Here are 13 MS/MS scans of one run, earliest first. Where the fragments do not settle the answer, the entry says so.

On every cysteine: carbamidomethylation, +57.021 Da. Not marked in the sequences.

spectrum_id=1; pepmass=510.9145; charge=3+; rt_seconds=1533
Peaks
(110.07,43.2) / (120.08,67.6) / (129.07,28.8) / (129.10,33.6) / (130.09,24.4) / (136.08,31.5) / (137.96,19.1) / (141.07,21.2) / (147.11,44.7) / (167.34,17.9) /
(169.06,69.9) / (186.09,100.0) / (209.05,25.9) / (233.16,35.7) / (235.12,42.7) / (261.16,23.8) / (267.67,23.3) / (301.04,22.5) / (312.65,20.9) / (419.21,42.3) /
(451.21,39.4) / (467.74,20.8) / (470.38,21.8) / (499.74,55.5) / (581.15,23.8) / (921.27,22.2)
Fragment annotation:
y1 +K	147.11
y8^2	451.21
y9^2 +P	499.74
b2 +GQ	186.09
y1-H2O	129.10
y1-NH3	130.09
y8-CH4SO^2	419.21
y9-CH4SO^2	467.74
b2-NH3	169.06
internal-FL-CO	233.16
internal-PH	235.12
internal-FL	261.16
immonium H	110.07
immonium F	120.08
Peptide call: GQFLSPHEM(+15.99)GNAVK (90%)

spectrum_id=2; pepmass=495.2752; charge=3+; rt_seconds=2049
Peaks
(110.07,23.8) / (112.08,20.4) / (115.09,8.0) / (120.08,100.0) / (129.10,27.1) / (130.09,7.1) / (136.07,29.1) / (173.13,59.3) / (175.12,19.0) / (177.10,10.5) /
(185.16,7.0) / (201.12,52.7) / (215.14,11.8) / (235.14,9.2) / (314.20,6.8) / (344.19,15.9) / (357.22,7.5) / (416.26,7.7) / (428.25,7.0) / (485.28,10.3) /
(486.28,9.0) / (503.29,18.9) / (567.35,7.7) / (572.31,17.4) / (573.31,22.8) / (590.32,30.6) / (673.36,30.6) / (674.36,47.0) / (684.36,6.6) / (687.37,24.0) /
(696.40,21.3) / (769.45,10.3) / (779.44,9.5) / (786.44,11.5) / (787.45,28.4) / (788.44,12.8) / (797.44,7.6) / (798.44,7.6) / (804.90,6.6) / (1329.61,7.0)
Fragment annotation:
y1 +R	175.12
y3 +LQ	416.26
y4 +S	503.29
y5 +S	590.32
y6 +P	687.37
y6^2	344.19
b2 +LS	201.12
b3 +R	357.22
b5 +PL	567.35
b6 +E	696.40
b7 +T	797.44
y4-H2O	485.28
y5-H2O	572.31
b7-H2O	779.44
a2	173.13
a7	769.45
Peptide call: LSRPLETPSSLQR (99%)

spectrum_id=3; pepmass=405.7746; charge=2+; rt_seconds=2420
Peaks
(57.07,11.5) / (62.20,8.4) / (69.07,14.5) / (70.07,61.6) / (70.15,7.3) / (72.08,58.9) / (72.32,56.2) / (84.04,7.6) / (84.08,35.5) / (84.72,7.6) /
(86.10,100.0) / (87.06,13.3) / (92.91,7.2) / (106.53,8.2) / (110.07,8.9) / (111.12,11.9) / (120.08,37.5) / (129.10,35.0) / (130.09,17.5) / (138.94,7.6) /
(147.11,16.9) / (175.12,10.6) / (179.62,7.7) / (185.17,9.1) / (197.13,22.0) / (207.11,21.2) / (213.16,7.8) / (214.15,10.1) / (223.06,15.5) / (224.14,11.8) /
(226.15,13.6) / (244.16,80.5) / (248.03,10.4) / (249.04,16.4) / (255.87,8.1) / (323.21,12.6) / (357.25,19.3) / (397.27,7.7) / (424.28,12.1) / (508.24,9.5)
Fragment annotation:
y1 +K	147.11
y2 +P	244.16
y3 +L	357.25
y1-H2O	129.10
y1-NH3	130.09
y2-H2O	226.15
b2-H2O	224.14
b3-H2O	323.21
a2	214.15
internal-LV-CO	185.17
internal-LV	213.16
immonium P	70.07
immonium V	72.08
immonium Q-NH3	84.04
immonium K-NH3	84.08
immonium L/I	86.10
Peptide call: QLVILPK (80%) / something else (20%)

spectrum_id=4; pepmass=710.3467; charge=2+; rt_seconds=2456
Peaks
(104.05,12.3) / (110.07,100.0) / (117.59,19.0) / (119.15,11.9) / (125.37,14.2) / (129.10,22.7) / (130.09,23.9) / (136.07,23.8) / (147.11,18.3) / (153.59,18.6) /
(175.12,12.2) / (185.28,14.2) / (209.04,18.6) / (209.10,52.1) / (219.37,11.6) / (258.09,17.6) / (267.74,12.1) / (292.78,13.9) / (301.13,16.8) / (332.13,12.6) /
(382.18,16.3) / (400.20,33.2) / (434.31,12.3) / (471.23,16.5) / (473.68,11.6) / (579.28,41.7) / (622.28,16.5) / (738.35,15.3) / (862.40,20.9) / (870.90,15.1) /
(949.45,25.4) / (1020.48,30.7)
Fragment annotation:
y1 +K	147.11
y6	622.28
y9 +LVD	949.45
y11^2 +HA	579.28
b3 +VYH	400.20
b4 +A	471.23
y1-H2O	129.10
y1-NH3	130.09
b3-H2O	382.18
internal-HA	209.10
internal-YH	301.13
immonium M	104.05
immonium H	110.07
immonium Y	136.07
Peptide call: VYHALVDAMASDK (90%)

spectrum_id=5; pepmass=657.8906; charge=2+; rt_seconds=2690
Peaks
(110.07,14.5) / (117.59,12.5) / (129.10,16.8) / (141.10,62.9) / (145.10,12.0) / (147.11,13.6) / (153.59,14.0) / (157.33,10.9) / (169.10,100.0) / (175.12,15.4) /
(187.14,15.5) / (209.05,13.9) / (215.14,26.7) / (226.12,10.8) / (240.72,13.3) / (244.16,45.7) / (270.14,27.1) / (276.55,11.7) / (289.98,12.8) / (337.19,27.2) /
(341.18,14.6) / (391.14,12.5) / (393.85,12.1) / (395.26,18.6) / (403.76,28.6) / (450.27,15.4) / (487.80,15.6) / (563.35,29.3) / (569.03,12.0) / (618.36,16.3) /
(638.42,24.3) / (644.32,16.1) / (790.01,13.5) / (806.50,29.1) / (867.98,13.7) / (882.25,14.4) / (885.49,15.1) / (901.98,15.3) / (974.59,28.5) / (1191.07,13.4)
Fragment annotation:
y1 +K	147.11
y2 +P	244.16
y6	638.42
y8 +PA	806.50
y8^2	403.76
y10 +PA	974.59
y10^2	487.80
b3 +TAP	270.14
b4 +A	341.18
y1-H2O	129.10
a2	145.10
internal-APAP	337.19
internal-PALI	395.26
internal-PAPAL	450.27
internal-PAPALI	563.35
Peptide call: TAPAPAPAPALIPK (90%)

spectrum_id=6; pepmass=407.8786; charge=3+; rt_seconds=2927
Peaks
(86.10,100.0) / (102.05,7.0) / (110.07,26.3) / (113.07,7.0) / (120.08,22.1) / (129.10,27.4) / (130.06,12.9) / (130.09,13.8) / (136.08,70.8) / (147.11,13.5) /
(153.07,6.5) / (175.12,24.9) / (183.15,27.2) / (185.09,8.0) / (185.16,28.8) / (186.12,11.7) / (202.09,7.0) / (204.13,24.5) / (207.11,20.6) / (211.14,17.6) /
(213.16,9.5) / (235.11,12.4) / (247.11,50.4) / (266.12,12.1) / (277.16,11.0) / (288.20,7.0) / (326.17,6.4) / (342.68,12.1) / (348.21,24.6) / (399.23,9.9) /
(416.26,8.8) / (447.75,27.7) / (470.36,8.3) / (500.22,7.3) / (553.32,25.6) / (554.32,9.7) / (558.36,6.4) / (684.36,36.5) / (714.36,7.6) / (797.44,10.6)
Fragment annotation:
y1 +K	147.11
y2 +G	204.13
y5 +QIL	558.36
y6^2 +H	348.21
y1-H2O	129.10
y1-NH3	130.09
y2-H2O	186.12
a1	102.05
internal-SFHQ	500.22
immonium L/I	86.10
immonium H	110.07
immonium F	120.08
immonium Y	136.08
Peptide call: EYSFHQILGK (90%)
Likely interfering peptide: VLDPLMHQLR, charge 3, m/z 407.90; its peaks: y1 175.12, b2 213.16, y2 288.20, y3 416.26, y4 553.32, y5 684.36, y6 797.44

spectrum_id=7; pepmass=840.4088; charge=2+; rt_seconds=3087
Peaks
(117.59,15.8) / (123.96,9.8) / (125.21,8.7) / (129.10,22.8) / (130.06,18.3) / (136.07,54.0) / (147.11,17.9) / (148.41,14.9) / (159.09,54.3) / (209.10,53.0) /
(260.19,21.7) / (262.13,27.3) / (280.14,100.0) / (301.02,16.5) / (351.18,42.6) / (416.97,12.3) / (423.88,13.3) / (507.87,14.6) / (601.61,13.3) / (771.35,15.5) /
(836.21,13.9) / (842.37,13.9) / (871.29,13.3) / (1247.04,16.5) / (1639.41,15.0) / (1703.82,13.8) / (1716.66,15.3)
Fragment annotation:
y1 +K	147.11
y2 +L	260.19
b3 +AAH	280.14
b4 +A	351.18
b8	842.37
y1-H2O	129.10
b3-H2O	262.13
internal-AH	209.10
immonium Y	136.07
immonium W	159.09
Peptide call: AAHAYEQATQWYLK (90%)

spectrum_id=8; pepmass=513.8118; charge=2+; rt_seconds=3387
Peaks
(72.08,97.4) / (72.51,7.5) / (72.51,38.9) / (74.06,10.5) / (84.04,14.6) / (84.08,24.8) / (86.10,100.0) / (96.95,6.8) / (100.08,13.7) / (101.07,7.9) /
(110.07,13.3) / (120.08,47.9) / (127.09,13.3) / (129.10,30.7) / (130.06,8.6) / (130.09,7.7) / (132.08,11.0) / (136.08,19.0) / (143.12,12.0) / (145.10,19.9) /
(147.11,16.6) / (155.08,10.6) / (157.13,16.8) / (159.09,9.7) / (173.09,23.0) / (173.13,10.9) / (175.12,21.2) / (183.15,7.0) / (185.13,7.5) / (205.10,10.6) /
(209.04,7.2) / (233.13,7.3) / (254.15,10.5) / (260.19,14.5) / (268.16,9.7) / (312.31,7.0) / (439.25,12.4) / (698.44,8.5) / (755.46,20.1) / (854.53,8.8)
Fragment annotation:
y1 +K	147.11
y2 +L	260.19
y6	698.44
y7 +G	755.46
y8 +V	854.53
b2 +AT	173.09
y1-H2O	129.10
y1-NH3	130.09
b2-H2O	155.08
b3-H2O	254.15
a2	145.10
internal-GPL	268.16
internal-PLLD	439.25
immonium V	72.08
immonium T	74.06
immonium K-NH3	84.08
immonium L/I	86.10
Peptide call: ATVGPLLDLK (99%)

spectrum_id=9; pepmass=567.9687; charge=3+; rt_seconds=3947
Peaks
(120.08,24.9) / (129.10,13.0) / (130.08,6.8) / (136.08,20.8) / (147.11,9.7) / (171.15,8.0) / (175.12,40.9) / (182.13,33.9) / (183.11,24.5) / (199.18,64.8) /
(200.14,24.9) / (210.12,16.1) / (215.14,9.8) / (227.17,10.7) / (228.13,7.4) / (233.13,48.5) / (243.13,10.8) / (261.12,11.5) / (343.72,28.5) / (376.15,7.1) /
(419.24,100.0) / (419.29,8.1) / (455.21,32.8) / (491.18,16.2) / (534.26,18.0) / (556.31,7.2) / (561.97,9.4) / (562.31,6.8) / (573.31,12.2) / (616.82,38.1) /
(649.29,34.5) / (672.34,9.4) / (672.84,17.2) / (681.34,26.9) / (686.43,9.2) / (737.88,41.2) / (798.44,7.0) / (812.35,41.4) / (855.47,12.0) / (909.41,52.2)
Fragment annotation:
y1 +R	175.12
y5	686.43
y5^2	343.72
y9^2	573.31
y10^2 +S	616.82
y11^2 +E	681.34
y12^2 +L	737.88
b2 +QV	228.13
y7-NH3	855.47
y11-H2O^2	672.34
b2-H2O	210.12
a2	200.14
parent-H2O^3	561.97
Peptide call: QVLESCLADLELRR (90%)
Likely interfering peptide: LIPYDDPFR, charge 2, m/z 568.29; its peaks: b2 227.17, y3 419.24, y4 534.26, y5 649.29, y6 812.35, y7 909.41

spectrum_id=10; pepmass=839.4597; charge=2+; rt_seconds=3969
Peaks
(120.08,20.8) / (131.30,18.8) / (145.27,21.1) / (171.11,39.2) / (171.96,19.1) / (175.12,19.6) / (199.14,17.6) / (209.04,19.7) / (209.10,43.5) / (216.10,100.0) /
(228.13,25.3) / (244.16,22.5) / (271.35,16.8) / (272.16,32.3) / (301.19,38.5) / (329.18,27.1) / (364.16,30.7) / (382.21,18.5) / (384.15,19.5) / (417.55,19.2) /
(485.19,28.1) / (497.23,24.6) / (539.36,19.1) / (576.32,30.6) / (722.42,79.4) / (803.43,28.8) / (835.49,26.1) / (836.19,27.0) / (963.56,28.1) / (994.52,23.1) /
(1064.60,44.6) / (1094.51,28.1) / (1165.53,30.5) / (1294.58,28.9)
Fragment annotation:
y6	722.42
y7 +L	835.49
y9 +GA	963.56
y10 +T	1064.60
b3 +TGG	216.10
b4 +L	329.18
b5-H2O	382.21
b6-H2O	497.23
a4	301.19
internal-GGL	228.13
internal-PHE	364.16
Peptide call: TGGLADVTGALPHELVK (90%)
Likely interfering peptide: GGASLEACMASSIAQAR, charge 2, m/z 840.39; its peaks: y1 175.12, y8 803.43, y10 1094.51, y11 1165.53, y12 1294.58

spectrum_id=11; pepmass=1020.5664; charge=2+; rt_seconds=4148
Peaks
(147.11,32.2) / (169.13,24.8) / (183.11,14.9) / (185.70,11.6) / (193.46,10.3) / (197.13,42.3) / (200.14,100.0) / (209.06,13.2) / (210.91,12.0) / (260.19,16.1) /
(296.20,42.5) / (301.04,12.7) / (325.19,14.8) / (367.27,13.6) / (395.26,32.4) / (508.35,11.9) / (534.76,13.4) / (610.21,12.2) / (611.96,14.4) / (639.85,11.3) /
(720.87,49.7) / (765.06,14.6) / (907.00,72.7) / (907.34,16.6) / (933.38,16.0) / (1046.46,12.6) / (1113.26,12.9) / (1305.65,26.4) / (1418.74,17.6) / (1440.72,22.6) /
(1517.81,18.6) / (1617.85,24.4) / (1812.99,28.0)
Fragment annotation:
y1 +K	147.11
y2 +I	260.19
y11	1305.65
y12 +L	1418.74
y13 +V	1517.81
y16 +PVV	1812.99
y16^2	907.00
b3 +NIP	325.19
b12-NH3^2	639.85
a2	200.14
internal-PV-CO	169.13
internal-PV	197.13
internal-PVV	296.20
internal-PVVV	395.26
Peptide call: NIPVVVLTSSREEQDLIK (90%)

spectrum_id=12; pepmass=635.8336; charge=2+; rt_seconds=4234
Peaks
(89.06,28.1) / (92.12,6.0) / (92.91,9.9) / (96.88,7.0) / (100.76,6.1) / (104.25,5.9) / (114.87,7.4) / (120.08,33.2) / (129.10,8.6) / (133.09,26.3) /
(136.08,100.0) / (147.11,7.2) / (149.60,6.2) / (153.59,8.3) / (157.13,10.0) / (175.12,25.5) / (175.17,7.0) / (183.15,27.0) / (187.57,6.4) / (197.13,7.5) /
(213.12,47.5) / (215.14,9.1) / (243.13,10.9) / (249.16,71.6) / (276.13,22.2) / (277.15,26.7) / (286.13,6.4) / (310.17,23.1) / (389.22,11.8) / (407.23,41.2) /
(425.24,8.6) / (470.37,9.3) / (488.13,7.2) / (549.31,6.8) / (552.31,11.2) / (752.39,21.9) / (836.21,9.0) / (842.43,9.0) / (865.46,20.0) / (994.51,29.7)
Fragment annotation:
y1 +R	175.12
y4 +TLY	552.31
y6 +AE	752.39
y7 +L	865.46
y8 +E	994.51
b2 +YL	277.15
a2	249.16
internal-TL-H2O	197.13
internal-TL	215.14
immonium Y	136.08
Peptide call: YLELAETLYR (99%)

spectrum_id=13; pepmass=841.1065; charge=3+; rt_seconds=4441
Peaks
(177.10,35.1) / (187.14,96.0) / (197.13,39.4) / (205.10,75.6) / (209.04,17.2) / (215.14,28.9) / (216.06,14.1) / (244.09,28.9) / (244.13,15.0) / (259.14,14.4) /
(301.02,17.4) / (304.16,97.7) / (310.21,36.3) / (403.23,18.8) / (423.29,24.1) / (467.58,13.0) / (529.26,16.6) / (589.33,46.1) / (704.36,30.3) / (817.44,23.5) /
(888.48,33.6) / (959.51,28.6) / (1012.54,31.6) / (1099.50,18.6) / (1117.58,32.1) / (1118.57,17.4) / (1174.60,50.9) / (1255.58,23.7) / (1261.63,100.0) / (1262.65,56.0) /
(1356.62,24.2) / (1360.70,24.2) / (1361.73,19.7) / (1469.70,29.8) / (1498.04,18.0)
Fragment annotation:
y10	1099.50
y12 +GV	1255.58
y13 +T	1356.62
y14 +L	1469.70
b2 +TL	215.14
b5 +DQA	529.26
b2-H2O	197.13
a2	187.14
internal-PVI	310.21
internal-PVII	423.29
Peptide call: TLDQATPVIILTGVGTEEHEAQAK (90%)

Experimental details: The sample derives from Nitrospira moscoviensis. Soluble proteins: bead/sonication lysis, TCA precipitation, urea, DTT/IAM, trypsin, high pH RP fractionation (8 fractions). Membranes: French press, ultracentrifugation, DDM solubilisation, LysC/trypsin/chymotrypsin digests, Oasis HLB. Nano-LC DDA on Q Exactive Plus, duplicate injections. The sample: run type: fraction series; strain: M-1; genome: NZ_CP011801.1; material: cells; medium: NOB mineral salts medium with nitrite; setting: membrane bioreactor, steady state; extract: soluble protein fraction, high pH reversed-phase fractionated; fraction: high pH fraction 5. The sample was digested using trypsin.